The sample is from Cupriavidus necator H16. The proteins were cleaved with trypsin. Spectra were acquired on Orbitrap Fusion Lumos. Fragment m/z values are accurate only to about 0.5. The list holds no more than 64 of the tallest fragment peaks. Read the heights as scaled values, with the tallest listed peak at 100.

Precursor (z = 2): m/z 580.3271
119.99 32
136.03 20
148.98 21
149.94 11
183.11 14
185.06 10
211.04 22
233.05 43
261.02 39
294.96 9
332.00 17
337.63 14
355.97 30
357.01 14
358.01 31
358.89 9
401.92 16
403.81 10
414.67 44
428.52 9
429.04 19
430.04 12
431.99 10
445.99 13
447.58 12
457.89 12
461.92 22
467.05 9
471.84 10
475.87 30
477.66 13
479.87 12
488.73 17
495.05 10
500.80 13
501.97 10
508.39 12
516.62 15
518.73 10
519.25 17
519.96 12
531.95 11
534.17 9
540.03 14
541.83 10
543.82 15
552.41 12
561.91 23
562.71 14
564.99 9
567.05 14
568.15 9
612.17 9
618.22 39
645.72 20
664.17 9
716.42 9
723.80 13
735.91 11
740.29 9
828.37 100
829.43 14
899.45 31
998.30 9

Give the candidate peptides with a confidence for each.
FLAPLVSGEAR, secure

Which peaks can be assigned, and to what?
431.99 y4, 519.25 y5, 618.22 y6, 828.37 y8, 414.67 y8++, 899.45 y9, 261.02 b2, 332.00 b3, 429.04 b4, 233.05 a2, 829.43 y8 M+1

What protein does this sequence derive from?
Acyl-CoA dehydrogenase (H16_B1826, Q0K066), residues 115 to 125.

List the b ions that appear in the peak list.
b2, b3 and b4.